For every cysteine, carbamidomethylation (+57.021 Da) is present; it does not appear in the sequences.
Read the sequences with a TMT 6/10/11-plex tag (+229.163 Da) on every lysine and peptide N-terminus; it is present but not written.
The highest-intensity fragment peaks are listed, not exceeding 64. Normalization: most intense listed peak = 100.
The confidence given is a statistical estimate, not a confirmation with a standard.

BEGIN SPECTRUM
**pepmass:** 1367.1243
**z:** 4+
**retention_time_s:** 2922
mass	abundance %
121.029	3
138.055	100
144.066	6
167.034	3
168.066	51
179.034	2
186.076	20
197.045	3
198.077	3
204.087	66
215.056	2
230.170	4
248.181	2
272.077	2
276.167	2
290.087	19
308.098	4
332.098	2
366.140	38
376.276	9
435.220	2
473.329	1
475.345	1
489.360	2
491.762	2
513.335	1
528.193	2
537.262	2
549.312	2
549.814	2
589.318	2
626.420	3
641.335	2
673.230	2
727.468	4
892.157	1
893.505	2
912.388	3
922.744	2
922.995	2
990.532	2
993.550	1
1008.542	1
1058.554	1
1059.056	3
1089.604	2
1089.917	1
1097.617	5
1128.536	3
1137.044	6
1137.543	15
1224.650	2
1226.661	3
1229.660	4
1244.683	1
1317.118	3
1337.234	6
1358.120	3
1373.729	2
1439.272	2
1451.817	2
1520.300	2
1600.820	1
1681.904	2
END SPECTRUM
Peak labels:
- 376.276: y1
- 489.360: y2
- 626.420: y3
- 727.468: y4
- 1097.617: y8
- 549.312: y8++
- 138.055: oxonium HexNAc fragment
- 144.066: oxonium HexNAc fragment
- 168.066: oxonium HexNAc-2H2O
- 186.076: oxonium HexNAc-H2O
- 204.087: oxonium HexNAc
- 366.140: oxonium HexHexNAc
- 528.193: oxonium Hex2HexNAc
- 1337.234: Y1++
- 1600.820: Y4++
- 230.170: tag ion
- 549.814: y8++ isotope
Interpretation: VNLSFPSAQSLPASDTHLK, glycosylated (about 2994 Da of glycan, composition uncertain), taking the precursor as the M+1 isotope peak
Estimated probability: 0.90

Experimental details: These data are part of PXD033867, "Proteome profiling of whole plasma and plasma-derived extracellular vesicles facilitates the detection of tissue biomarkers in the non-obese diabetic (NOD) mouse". organism=Mus musculus. Experimental condition: strain: NOD; fraction: HiRIEF fraction 01. The digestion used trypsin. Setup: Q Exactive HF, HCD.